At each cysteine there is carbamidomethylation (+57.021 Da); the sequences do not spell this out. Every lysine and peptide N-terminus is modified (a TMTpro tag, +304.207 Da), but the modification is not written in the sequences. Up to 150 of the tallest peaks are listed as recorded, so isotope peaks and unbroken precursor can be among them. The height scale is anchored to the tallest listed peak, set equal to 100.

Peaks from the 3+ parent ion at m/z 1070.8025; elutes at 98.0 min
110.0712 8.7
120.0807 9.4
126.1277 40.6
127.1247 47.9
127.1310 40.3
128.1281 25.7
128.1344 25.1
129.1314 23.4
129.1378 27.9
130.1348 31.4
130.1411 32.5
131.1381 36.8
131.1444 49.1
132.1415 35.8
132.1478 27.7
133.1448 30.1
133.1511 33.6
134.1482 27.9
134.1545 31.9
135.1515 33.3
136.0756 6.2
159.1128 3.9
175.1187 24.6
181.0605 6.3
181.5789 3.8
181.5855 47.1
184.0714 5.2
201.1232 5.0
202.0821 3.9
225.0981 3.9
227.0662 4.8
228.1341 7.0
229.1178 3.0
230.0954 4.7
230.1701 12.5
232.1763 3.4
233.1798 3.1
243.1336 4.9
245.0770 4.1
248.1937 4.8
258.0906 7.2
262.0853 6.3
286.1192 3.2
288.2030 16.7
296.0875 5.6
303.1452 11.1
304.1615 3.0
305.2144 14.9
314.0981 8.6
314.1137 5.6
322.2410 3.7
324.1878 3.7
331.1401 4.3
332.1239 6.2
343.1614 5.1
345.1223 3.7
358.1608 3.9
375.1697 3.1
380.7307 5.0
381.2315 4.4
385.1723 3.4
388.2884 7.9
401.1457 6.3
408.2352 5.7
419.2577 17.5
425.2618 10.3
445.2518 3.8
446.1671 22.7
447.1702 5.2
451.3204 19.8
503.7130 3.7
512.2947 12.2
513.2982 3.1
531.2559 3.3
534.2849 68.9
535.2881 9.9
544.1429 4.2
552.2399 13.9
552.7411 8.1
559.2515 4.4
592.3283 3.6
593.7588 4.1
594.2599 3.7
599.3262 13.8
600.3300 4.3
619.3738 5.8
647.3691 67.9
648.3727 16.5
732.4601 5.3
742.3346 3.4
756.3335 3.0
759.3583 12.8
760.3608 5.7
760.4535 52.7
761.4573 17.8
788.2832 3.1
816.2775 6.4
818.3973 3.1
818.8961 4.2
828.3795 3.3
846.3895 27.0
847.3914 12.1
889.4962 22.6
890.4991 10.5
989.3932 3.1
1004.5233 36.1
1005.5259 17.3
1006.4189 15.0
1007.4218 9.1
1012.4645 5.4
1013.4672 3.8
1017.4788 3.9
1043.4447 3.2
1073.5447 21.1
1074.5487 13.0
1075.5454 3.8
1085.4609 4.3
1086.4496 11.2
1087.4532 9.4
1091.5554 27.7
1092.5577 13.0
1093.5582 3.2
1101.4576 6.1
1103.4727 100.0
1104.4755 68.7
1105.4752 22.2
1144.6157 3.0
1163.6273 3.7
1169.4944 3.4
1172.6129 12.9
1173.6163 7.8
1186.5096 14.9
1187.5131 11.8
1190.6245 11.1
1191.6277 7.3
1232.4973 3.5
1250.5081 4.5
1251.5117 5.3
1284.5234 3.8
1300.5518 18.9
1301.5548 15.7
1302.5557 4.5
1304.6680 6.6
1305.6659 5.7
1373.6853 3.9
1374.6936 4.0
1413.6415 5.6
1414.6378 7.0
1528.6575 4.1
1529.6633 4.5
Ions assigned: 1103.4727 is y9, 534.2849 is b2, 1104.4755 is y9 iso1, 647.3691 is b3, 760.4535 is b4, 131.1444 is tag reporter, 127.1247 is tag reporter, 126.1277 is tag reporter, 127.1310 is tag reporter, 131.1381 is tag reporter, 1004.5233 is b6, 132.1415 is tag reporter, 133.1511 is tag reporter, 135.1515 is tag reporter, 130.1411 is tag reporter, 134.1545 is tag reporter, 130.1348 is tag reporter, 133.1448 is tag reporter, 129.1378 is tag reporter, 134.1482 is tag reporter, 1091.5554 is b7, 132.1478 is tag reporter, 846.3895 is y7, 128.1281 is tag reporter, 128.1344 is tag reporter, 175.1187 is y1, 129.1314 is tag reporter, 889.4962 is b5, 1105.4752 is y9 iso2, 1073.5447 is b7-H2O, 1300.5518 is y11-CH4SO, 761.4573 is b4 iso1, 419.2577 is b1, 1005.5259 is b6 iso1, 288.2030 is y2, 648.3727 is b3 iso1, 1301.5548 is y11-CH4SO iso1, 1006.4189 is y8, 1186.5096 is y10-CH4SO, 305.2144 is tag ion, 552.2399 is y9^2, 599.3262 is y5, 1074.5487 is b7-H2O iso1, 1092.5577 is b7 iso1, 1172.6129 is b8-H2O, 759.3583 is y6, 512.2947 is y4, 847.3914 is y7 iso1, 1187.5131 is y10-CH4SO iso1, 1086.4496 is y9-NH3, 1190.6245 is b8, 890.4991 is b5 iso1, 425.2618 is y3, 535.2881 is b2 iso1, 120.0807 is Imm-F, 1087.4532 is y9-NH3 iso1, 1007.4218 is y8 iso1, 110.0712 is Imm-H, 552.7411 is y9^2 iso1, 1173.6163 is b8-H2O iso1, 1191.6277 is b8 iso1, 258.0906 is internal PC, 228.1341 is internal LN, 1414.6378 is y12-CH4SO iso1, 1304.6680 is b9, 262.0853 is internal NM(+15.99), 619.3738 is a3, 1305.6659 is b9 iso1, 408.2352 is y3-NH3, 760.3608 is y6 iso1, 1413.6415 is y12-CH4SO, 1251.5117 is y10 iso1, 732.4601 is a4, 343.1614 is internal DLN, 201.1232 is internal DL-CO, 243.1336 is internal LE, 227.0662 is internal ED-H2O, 230.0954 is internal PC-CO, 1302.5557 is y11-CH4SO iso2, 1529.6633 is y13-CH4SO iso1, 1250.5081 is y10, 1085.4609 is y9-H2O, 600.3300 is y5 iso1, 544.1429 is internal NS(+79.97)FD, 245.0770 is internal ED, 1528.6575 is y13-CH4SO, 1374.6936 is b10-H3PO4 iso1, 1373.6853 is b10-H3PO4, 358.1608 is internal LED, 225.0981 is internal SH, 1075.5454 is b7-H2O iso2, 503.7130 is y8^2, 345.1223 is internal PCS, 1232.4973 is y10-H2O, 742.3346 is y6-NH3, 828.3795 is y7-H2O, 1093.5582 is b7 iso2, 513.2982 is y4 iso1, 989.3932 is y8-NH3, 375.1697 is internal LNM(+15.99), 229.1178 is internal DL
Top hit: NDLLEDSVNS(+79.97)FDLNM(+15.99)PCSCSSHLR [very high]
Elemental formula: C122[13C]7H206N35[15N]2O50PS3
Error: +2.1 ppm
Explained intensity: 85%
Backbone bonds with an ion: 19 of 23
Source protein: AP2 domain transcription factor AP2-EXP (PF3D7_1466400, Q8IKH2)
Location: 562-585

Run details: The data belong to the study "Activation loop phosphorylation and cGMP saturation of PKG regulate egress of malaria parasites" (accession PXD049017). Source species: Plasmodium falciparum 3D7. Protein cleavage by trypsin. MS instrument: Orbitrap Eclipse | fragmentation: HCD.